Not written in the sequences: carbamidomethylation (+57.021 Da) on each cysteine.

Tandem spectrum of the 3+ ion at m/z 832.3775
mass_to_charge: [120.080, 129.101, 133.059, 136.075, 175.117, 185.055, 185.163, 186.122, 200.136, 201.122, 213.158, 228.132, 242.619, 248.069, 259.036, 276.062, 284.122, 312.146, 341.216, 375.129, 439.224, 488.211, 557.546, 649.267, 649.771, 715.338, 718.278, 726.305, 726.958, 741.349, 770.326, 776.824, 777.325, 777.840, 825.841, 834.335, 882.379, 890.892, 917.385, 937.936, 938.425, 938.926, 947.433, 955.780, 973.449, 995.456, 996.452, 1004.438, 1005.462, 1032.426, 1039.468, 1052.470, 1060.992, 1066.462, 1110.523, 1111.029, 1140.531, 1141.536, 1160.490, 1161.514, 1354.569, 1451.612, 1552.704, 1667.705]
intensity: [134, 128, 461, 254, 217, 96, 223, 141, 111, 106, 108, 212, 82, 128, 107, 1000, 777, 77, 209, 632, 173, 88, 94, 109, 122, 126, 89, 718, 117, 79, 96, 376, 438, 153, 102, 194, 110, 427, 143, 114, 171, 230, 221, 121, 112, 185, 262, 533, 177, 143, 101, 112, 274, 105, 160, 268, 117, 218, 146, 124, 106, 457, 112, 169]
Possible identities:
- DCVINLLDTPGHQDFSEDTYR (99%)
Elemental formula: C106H159N29O39S
Monoisotopic mass: 2494.1071 Da
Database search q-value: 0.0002
Measured neutral mass: 2494.111 Da
Ion assignments:
y1 175.117
y3 439.224
y6 770.326
y7 917.385
y8 1032.426
y9 1160.490
y10++ 649.267
y11 1354.569
y12 1451.612
y12++ 726.305
y13++ 776.824
y14 1667.705
y14++ 834.335
y15++ 890.892
y16++ 947.433
y17++ 1004.438
y18++ 1060.992
y19++ 1110.523
b2 276.062
b3 375.129
b4 488.211
b6 715.338
b10 1141.536
y14-NH3++ 825.841
y15-NH3++ 882.379
y16-H2O++ 938.425
y16-NH3++ 938.926
y17-H2O++ 995.456
y18-NH3++ 1052.470
a2 248.069
internal VI-CO 185.163
internal IN-CO 200.136
internal VI 213.158
internal IN 228.132
internal INL 341.216
Imm-F 120.080
Imm-Y 136.075
y10++ 13C 649.771
y13++ 13C 777.325
y19++ 13C 1111.029

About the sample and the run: The digestion used trypsin. Precursors were fragmented using HCD; instrument: Orbitrap Exploris 480.